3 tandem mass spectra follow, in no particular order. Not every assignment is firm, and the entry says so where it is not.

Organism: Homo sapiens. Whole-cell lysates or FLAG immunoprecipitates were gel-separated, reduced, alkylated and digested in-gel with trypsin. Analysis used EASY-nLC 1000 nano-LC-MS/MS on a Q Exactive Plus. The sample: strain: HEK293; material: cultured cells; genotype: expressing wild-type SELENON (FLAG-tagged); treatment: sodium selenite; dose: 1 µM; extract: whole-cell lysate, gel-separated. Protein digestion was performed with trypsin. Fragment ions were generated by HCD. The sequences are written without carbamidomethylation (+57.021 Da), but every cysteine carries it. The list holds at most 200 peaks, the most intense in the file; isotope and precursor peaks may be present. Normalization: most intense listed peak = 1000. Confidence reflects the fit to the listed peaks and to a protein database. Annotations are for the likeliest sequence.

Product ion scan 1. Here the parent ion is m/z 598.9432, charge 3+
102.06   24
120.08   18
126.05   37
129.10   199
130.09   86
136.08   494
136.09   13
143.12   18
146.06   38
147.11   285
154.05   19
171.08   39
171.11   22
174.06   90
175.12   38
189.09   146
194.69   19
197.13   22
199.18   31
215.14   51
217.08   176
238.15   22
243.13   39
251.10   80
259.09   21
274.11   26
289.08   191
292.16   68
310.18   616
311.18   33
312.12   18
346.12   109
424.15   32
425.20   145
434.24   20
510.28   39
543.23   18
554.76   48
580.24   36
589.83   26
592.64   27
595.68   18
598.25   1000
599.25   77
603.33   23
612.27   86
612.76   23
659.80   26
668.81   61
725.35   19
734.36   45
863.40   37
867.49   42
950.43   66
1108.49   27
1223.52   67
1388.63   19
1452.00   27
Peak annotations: 175.12 [y1], 603.33 [y5], 734.36 [y6], 863.40 [y7], 950.43 [y8], 1108.49 [y10], 554.76 [y10^2+], 1223.52 [y11], 612.27 [y11^2+], 668.81 [y12^2+], 725.35 [y13^2+], 217.08 [b2], 346.12 [b3], 659.80 [y12-18^2+], 189.09 [a2], 274.11 [int. DGT], 102.06 [imm(E)]
Best candidate: SEEIIDGTSEMNEGKR
Est. probability: 99%
Theoretical neutral mass: 1793.8102 Da
Protein's organism: Homo sapiens

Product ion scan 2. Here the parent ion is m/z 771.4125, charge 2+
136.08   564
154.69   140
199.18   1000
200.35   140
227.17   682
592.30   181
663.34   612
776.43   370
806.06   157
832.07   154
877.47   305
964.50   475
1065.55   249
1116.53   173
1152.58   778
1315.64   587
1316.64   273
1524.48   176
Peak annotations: 877.47 [y8], 1152.58 [y10], 1315.64 [y11], 227.17 [b2], 199.18 [a2], 136.08 [imm(Y)], 1316.64 [y11 iso1]
Best candidate: IIYFQDEGSLTKK
Est. probability: 90%
Theoretical neutral mass: 1540.8137 Da
Protein's organism: Homo sapiens

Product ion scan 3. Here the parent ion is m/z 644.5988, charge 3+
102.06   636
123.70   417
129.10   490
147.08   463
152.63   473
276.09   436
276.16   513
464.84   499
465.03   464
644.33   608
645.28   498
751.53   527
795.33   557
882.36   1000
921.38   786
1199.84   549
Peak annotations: 276.16 [y2], 795.33 [y7], 882.36 [y8], 921.38 [b9], 129.10 [y1-18], 102.06 [imm(E)]
Best candidate: KADSSSSEEESSSSEEEK
Est. probability: 60%